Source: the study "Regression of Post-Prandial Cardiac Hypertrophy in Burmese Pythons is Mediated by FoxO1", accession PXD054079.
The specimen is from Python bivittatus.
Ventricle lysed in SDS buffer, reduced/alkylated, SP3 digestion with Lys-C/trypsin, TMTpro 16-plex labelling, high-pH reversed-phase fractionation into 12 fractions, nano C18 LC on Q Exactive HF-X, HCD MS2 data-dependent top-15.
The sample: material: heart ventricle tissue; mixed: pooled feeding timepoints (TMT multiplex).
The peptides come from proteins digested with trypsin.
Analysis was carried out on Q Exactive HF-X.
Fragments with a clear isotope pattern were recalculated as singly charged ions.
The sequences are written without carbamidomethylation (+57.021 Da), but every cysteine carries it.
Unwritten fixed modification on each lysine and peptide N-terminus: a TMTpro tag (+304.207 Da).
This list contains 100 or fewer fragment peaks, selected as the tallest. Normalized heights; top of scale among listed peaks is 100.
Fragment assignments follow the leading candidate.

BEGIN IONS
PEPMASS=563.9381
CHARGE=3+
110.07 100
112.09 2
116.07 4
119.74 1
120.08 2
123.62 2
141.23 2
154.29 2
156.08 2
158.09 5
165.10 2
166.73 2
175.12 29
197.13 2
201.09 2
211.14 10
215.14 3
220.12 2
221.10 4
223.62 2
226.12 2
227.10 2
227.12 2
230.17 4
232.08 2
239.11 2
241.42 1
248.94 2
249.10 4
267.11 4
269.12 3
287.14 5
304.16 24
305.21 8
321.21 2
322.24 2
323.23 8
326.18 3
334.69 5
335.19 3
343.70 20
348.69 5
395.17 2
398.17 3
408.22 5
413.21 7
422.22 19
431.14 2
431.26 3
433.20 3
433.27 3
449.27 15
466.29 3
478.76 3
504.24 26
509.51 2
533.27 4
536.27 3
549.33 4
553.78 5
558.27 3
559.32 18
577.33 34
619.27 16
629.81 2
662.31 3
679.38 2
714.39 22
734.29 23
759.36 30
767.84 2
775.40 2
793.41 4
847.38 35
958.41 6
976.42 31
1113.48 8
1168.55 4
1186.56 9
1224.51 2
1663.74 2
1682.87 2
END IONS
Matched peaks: nothing assigned
Possible identities: none found